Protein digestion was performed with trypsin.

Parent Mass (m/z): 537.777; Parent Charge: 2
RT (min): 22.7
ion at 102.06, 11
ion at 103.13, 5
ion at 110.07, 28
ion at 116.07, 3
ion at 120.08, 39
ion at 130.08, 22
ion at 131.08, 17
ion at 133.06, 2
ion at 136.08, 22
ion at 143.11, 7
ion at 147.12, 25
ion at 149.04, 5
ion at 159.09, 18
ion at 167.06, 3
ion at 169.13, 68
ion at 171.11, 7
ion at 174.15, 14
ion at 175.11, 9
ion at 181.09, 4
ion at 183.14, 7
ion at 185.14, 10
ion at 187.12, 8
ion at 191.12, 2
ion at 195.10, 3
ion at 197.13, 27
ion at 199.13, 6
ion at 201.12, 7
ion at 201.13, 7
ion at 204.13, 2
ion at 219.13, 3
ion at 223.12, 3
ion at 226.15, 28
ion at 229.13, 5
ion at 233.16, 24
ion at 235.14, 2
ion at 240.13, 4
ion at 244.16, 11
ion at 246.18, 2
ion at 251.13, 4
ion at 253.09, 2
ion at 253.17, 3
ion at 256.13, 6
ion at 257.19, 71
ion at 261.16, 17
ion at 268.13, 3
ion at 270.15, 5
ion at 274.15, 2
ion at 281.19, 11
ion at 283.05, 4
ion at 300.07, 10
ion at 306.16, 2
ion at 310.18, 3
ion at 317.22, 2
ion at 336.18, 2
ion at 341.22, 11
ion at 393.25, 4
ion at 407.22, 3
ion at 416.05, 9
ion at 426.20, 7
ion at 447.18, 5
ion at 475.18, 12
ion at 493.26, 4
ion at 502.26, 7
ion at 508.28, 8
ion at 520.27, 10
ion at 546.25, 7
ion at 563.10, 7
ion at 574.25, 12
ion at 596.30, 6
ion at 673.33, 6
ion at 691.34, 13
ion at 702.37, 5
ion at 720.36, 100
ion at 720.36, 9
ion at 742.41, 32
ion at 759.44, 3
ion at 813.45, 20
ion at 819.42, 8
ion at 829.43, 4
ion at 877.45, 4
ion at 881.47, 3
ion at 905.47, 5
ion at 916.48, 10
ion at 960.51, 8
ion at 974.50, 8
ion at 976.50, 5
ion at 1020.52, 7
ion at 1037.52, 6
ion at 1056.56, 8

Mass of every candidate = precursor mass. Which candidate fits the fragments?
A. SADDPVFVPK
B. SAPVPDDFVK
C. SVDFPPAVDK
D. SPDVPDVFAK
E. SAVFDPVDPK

B (SAPVPDDFVK).

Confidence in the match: 0.99
Annotation:
| m/z | ion |
|---|---|
| 120.08 | imm. F |
| 131.08 | a2 |
| 246.18 | y2 |
| 256.13 | b3 |
| 393.25 | y3 |
| 508.28 | y4 |
| 720.36 | y6 |
| 819.42 | y7 |
| 916.48 | y8 |